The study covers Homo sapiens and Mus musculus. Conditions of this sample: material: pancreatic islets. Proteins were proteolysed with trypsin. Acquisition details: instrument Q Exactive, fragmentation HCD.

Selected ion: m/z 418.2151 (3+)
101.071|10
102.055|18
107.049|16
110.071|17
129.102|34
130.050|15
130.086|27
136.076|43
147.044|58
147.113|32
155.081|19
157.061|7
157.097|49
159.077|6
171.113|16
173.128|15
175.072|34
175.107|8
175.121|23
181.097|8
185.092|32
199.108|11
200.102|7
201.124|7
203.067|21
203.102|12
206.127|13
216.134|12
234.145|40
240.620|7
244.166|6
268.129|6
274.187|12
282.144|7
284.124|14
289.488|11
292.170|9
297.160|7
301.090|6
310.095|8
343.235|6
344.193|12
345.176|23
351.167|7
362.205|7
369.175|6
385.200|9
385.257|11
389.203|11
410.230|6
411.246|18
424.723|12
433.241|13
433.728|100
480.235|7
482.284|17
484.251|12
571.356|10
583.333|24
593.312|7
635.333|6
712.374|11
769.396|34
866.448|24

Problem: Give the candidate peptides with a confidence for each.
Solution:
1) SPTTPGETAHVR, probability 0.99

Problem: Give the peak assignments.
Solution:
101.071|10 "unassigned"
102.055|18 "E immonium"
107.049|16 "unassigned"
110.071|17 "H immonium"
129.102|34 "unassigned"
130.050|15 "unassigned"
130.086|27 "unassigned"
136.076|43 "unassigned"
147.044|58 "unassigned"
147.113|32 "unassigned"
155.081|19 "unassigned"
157.061|7 "unassigned"
157.097|49 "a2"
159.077|6 "unassigned"
171.113|16 "unassigned"
173.128|15 "unassigned"
175.072|34 "unassigned"
175.107|8 "unassigned"
175.121|23 "y1"
181.097|8 "unassigned"
185.092|32 "b2"
199.108|11 "unassigned"
200.102|7 "unassigned"
201.124|7 "unassigned"
203.067|21 "unassigned"
203.102|12 "unassigned"
206.127|13 "y3++"
216.134|12 "unassigned"
234.145|40 "unassigned"
240.620|7 "unassigned"
244.166|6 "unassigned"
268.129|6 "b3-H2O"
274.187|12 "y2"
282.144|7 "unassigned"
284.124|14 "internal-PGE"
289.488|11 "unassigned"
292.170|9 "y5++"
297.160|7 "unassigned"
301.090|6 "unassigned"
310.095|8 "unassigned"
343.235|6 "unassigned"
344.193|12 "unassigned"
345.176|23 "unassigned"
351.167|7 "unassigned"
362.205|7 "unassigned"
369.175|6 "b4-H2O"
385.200|9 "y7++"
385.257|11 "unassigned"
389.203|11 "y11+++"
410.230|6 "unassigned"
411.246|18 "y3"
424.723|12 "y8-H2O++"
433.241|13 "unassigned"
433.728|100 "y8++"
480.235|7 "unassigned"
482.284|17 "y4"
484.251|12 "y9++"
571.356|10 "unassigned"
583.333|24 "y5"
593.312|7 "unassigned"
635.333|6 "unassigned"
712.374|11 "y6"
769.396|34 "y7"
866.448|24 "y8"